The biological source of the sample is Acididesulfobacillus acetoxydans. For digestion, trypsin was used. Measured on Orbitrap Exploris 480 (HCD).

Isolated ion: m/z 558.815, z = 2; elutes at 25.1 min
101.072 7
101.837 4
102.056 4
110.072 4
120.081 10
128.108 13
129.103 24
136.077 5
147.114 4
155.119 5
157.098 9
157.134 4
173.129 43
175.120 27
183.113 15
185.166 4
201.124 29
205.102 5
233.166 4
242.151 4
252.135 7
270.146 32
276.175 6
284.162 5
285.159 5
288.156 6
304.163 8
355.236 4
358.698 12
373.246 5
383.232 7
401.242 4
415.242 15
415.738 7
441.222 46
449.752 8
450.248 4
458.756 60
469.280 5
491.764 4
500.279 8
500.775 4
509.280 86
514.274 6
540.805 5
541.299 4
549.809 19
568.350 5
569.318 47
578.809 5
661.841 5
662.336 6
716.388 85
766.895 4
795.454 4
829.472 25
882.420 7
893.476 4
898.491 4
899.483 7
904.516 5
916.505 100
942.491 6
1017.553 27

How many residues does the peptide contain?
Its length is 9 residues.

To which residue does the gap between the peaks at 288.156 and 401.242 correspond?
The separation is 113.086, consistent with leucine or isoleucine (L/I) at residue mass 113.084.

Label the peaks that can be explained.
[(102.056, "immonium E"), (110.072, "immonium H"), (120.081, "immonium F"), (173.129, "a2"), (175.120, "y1"), (183.113, "b2-H2O"), (201.124, "b2"), (270.146, "b3-H2O"), (276.175, "int FK"), (288.156, "b3"), (304.163, "y2"), (358.698, "y5^2"), (373.246, "a4"), (383.232, "b4-H2O"), (401.242, "b4"), (415.242, "y6^2"), (441.222, "y3"), (449.752, "y7-H2O^2"), (458.756, "y7^2"), (500.279, "y8-H2O^2"), (509.280, "y8^2"), (549.809, "prec-H2O^2"), (569.318, "y4"), (716.388, "y5"), (795.454, "b7-H2O"), (829.472, "y6"), (898.491, "y7-H2O"), (899.483, "y7-NH3"), (916.505, "y7"), (1017.553, "y8")]

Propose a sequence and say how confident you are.
VTSLFKHER [0.99]

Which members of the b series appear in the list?
b2, b3 and b4.